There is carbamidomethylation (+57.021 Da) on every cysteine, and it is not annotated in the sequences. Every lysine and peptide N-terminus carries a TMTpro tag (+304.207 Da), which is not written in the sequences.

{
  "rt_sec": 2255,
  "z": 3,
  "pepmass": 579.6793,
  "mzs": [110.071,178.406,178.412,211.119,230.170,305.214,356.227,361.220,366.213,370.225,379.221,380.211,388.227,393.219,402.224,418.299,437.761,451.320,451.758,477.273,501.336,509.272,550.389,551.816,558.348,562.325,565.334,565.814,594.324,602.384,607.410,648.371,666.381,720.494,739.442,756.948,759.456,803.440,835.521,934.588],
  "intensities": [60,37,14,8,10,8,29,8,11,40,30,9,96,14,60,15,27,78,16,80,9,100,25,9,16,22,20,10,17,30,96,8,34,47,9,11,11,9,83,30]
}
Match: LM(ox)THVDLGVK (99%)
Formula: C65[13C]14H135N15[15N]4O21S; Calculated monoisotopic mass: 1736.0152 Da; Precursor error: +0.5 ppm; Explained intensity: 64%; Bonds covered: 9 of 9; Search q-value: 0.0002; Protein: Chaperone Ric-8B (RIC8B, Q9NVN3); Residues: 412-421; Neutral mass: 1736.016 Da; Stretches of unproven order: none
Peak assignments: immonium H = 110.071, intact tag = 305.214, b4-H2O++ = 393.219, b4++ = 402.224, b1 = 418.299, y1 = 451.320, b5++ = 451.758, b2-CH4SO = 501.336, b6++ = 509.272, y2 = 550.389, p-CH4SO+++ = 558.348, b2 = 565.334, b7++ = 565.814, b8++ = 594.324, b3-CH4SO = 602.384, y3 = 607.410, b3-H2O = 648.371, b3 = 666.381, y4 = 720.494, b4-CH4SO = 739.442, b4 = 803.440, y5 = 835.521, y6 = 934.588

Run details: Sample organism: Homo sapiens. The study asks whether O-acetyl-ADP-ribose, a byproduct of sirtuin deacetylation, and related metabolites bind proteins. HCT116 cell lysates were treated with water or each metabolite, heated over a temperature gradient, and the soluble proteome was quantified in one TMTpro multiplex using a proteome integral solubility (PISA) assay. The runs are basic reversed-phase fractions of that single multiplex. The sample: strain: HCT116; material: cell lysate; extract: soluble fraction after 48-58 °C heat gradient; multiplexed treatments: water control, O-acetyl-ADP-ribose, ADP-ribose, nicotinamide, NAD, AMP (1 mM each). Digested with trypsin. Peptides were fragmented with HCD and the spectra were recorded on Orbitrap Fusion Lumos.